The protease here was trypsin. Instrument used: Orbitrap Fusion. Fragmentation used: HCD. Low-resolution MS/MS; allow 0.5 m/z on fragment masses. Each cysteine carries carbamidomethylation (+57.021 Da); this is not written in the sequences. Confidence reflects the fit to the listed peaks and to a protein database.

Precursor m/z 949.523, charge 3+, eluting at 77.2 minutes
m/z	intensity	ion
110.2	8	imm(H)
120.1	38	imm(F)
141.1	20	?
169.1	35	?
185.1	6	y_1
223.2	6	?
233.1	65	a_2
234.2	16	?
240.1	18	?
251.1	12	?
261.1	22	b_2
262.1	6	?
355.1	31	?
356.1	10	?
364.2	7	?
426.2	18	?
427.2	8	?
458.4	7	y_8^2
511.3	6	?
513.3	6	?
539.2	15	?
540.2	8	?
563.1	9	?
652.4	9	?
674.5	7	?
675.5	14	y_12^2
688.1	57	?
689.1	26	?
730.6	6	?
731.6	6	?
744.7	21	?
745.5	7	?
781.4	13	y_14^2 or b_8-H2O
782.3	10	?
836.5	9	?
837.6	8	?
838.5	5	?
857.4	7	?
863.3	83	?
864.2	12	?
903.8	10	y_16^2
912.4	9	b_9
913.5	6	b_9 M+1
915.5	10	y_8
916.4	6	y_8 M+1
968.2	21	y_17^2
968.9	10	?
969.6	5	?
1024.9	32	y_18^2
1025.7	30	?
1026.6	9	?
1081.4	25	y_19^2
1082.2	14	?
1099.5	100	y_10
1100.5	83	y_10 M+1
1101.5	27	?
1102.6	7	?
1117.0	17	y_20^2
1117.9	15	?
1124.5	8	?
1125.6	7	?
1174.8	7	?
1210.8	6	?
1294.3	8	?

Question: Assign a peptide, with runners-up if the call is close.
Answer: FLPAADALLEMIVLHLPSPVTAQAYR[+10.0083] - 0.99

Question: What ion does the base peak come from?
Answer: The signal at m/z 1099.5 corresponds to y_10, namely the last 10 residues (PSPVTAQAYR), charge 1+.